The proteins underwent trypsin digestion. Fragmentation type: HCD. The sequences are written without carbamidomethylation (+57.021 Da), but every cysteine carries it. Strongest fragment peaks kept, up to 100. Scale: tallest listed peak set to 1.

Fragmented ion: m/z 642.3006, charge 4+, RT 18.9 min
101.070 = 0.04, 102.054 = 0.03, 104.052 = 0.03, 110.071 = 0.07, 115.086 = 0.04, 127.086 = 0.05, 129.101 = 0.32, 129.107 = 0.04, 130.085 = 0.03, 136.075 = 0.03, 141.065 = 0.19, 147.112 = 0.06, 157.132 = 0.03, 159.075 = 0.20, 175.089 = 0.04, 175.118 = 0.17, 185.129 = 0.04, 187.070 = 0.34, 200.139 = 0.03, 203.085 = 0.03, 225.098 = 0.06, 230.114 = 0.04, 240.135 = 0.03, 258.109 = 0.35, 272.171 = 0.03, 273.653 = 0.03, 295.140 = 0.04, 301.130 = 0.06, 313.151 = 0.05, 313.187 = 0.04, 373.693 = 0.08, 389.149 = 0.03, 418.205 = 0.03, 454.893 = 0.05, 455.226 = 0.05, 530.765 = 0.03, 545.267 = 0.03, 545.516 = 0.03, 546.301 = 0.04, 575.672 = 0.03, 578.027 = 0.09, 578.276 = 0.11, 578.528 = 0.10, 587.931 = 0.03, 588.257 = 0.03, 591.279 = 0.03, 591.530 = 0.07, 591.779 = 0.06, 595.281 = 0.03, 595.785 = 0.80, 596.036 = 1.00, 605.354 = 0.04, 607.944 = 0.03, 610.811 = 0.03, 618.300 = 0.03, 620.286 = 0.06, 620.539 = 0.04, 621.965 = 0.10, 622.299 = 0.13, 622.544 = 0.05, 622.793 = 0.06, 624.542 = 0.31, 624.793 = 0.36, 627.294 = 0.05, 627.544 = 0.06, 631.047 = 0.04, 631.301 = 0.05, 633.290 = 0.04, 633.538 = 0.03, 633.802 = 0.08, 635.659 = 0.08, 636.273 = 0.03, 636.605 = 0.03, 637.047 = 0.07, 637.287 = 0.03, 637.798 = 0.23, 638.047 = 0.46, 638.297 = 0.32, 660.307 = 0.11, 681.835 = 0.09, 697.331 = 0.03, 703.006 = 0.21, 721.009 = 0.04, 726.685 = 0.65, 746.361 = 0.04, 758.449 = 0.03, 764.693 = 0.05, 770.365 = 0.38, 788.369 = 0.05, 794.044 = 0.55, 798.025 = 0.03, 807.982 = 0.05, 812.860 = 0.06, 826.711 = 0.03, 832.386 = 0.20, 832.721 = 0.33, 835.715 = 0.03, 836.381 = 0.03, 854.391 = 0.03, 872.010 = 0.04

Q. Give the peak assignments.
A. 175.118 is y1 +R; 418.205 is y3 +NE; 546.301 is y4 +K; 273.653 is y4^2; 373.693 is y6^2 +AE; 681.835 is y11^2; 454.893 is y11^3; 746.361 is y12^2 +E; 854.391 is y14^2 +SE; 621.965 is y15^3 +R; 660.307 is y16^3 +D; 703.006 is y17^3 +K; 726.685 is y18^3 +A; 770.365 is y19^3 +M; 578.027 is y19^4; 794.044 is y20^3 +A; 595.785 is y20^4; 832.386 is y21^3 +D; 624.542 is y21^4; 187.070 is b2 +AD; 258.109 is b3 +A; 389.149 is b4 +M; 798.025 is b21^3; 159.075 is a2; 230.114 is a3; 637.798 is precursor-H2O^4; 638.047 is precursor-NH3^4; 175.089 is internal AM-CO; 200.139 is internal AK; 203.085 is internal AM; 102.054 is E immonium; 104.052 is M immonium; 455.226 is y11^3 isotope; 578.276 is y19^4 isotope; 578.528 is y19^4 2nd isotope; 596.036 is y20^4 isotope; 622.299 is y15^3 isotope; 624.793 is y21^4 isotope; 638.297 is precursor-NH3^4 isotope; 832.721 is y21^3 isotope

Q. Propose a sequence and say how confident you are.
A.
  ADAMAKDRSEEERTTEAEKNER (99%)